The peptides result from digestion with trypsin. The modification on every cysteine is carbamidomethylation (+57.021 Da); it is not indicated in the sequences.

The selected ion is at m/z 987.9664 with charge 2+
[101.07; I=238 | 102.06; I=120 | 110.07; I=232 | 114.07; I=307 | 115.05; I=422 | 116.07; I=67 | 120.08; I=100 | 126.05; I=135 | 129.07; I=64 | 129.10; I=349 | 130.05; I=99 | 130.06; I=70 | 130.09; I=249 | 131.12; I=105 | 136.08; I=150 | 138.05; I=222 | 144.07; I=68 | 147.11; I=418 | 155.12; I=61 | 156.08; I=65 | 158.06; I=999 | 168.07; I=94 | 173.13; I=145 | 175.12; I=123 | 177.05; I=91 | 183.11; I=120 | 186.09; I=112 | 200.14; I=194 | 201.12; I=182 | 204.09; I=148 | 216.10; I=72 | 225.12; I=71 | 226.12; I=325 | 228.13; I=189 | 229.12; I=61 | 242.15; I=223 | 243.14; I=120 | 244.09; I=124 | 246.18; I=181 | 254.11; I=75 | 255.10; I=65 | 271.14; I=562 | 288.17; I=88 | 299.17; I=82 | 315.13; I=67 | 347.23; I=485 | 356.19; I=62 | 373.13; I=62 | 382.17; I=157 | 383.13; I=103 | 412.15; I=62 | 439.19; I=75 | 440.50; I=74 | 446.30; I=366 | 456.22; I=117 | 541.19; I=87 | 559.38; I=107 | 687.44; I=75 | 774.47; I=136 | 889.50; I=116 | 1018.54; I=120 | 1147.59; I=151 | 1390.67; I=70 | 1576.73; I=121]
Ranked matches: {"(+43.01)-NLQGENEEEDSGAIVTVK": "70%", "something unlisted": "30%"}
Precursor neutral mass: 1973.918 Da
Fragment annotation: immonium Q (101.07) | immonium E (102.06) | internal GA (129.07) | y1-H2O (129.10) | a1 (130.06) | y1-NH3 (130.09) | y1 (147.11) | b1 (158.06) | internal VT-CO (173.13) | internal VT-H2O (183.11) | internal QG (186.09) | internal VT (201.12) | internal SGA (216.10) | internal LQ (242.15) | a2 (243.14) | internal EN (244.09) | y2 (246.18) | b2-NH3 (254.11) | b2 (271.14) | internal LQG (299.17) | internal QGE (315.13) | y3 (347.23) | internal ENE (373.13) | b3-NH3 (382.17) | b4-NH3 (439.19) | y4 (446.30) | b4 (456.22) | y5 (559.38) | y7 (687.44) | y8 (774.47) | y9 (889.50) | y10 (1018.54) | y11 (1147.59) | y13 (1390.67) | y15 (1576.73)